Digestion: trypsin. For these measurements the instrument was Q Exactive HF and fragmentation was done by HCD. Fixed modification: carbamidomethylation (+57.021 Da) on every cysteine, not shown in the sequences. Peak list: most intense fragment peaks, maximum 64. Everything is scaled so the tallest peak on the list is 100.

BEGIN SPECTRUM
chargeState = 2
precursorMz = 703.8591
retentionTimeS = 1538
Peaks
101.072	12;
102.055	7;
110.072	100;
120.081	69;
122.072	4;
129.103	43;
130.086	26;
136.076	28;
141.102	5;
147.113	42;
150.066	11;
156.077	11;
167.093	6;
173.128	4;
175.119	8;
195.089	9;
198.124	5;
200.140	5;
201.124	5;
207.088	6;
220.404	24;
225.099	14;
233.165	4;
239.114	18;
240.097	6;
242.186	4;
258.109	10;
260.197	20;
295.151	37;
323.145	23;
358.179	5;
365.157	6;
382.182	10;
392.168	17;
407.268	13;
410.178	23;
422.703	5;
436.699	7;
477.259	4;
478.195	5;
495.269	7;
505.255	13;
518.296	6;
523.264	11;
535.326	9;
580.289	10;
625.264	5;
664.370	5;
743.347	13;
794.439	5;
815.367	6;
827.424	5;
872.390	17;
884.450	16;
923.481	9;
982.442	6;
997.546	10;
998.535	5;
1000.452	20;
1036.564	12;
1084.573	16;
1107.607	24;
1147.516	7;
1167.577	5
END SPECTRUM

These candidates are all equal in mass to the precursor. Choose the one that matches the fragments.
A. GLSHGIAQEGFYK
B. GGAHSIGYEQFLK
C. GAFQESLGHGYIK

B, i.e. GGAHSIGYEQFLK. Matching the b and y ions to the spectrum gives 1 for A, 18 for B and 3 for C.

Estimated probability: 99%
Fragment ions: 101.072 is imm(Q); 102.055 is imm(E); 110.072 is imm(H); 120.081 is imm(F); 129.103 is y1-H2O; 130.086 is y1-NH3; 136.076 is imm(Y); 147.113 is y1; 173.128 is internal SI-CO; 201.124 is internal SI; 207.088 is internal HS-H2O; 225.099 is internal HS; 240.097 is internal EQ-H2O; 242.186 is y2-H2O; 258.109 is internal EQ; 260.197 is y2; 295.151 is a4; 323.145 is b4; 382.182 is a5; 392.168 is b5-H2O; 407.268 is y3; 410.178 is b5; 436.699 is b9 2+; 478.195 is internal GYEQ; 495.269 is a6; 505.255 is b6-H2O; 518.296 is y4-NH3; 523.264 is b6; 535.326 is y4; 580.289 is b7; 664.370 is y5; 743.347 is b8; 827.424 is y6; 872.390 is b9; 884.450 is y7; 982.442 is b10-H2O; 997.546 is y8; 1000.452 is b10; 1084.573 is y9; 1147.516 is b11